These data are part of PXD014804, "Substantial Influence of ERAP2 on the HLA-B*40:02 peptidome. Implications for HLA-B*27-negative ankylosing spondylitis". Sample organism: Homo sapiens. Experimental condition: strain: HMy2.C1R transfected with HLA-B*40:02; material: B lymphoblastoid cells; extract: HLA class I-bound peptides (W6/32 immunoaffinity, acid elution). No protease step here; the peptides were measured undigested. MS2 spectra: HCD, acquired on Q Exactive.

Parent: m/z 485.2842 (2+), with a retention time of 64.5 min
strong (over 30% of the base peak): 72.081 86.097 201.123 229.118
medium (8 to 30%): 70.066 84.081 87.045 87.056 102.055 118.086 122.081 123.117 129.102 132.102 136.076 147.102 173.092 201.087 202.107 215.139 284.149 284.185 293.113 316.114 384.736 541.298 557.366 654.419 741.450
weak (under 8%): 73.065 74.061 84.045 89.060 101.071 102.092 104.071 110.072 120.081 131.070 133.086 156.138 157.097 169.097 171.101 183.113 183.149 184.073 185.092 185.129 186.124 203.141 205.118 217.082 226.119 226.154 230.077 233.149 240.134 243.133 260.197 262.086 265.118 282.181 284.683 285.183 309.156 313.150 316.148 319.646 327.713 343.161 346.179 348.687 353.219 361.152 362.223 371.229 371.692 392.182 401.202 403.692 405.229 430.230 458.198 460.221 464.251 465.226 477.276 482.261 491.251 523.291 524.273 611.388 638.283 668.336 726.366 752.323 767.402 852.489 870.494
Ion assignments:
| m/z | ion |
|---|---|
| 70.066 | P immonium |
| 72.081 | V immonium |
| 84.045 | E-H2O immonium |
| 84.081 | K-NH3 immonium |
| 86.097 | L/I immonium |
| 102.055 | E immonium |
| 132.102 | y1 |
| 201.123 | a2 |
| 229.118 | b2 |
| 260.197 | y2 |
| 316.148 | b3 |
| 327.713 | y6²⁺ |
| 362.223 | y7-H2O²⁺ |
| 371.229 | y7²⁺ |
| 557.366 | y5 |
| 654.419 | y6 |
| 741.450 | y7 |
| 852.489 | y8-H2O |
| 870.494 | y8 |
Candidate: VESPPSLKL
Estimated confidence: high
Formula: C44H76N10O14
Matched intensity: 42%
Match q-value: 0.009
Protein match: GDP-Man:Man(3)GlcNAc(2)-PP-Dol alpha-1,2-mannosyltransferase (ALG11, Q2TAA5)
Species: Homo sapiens
Order not shown by the fragments: P5-L7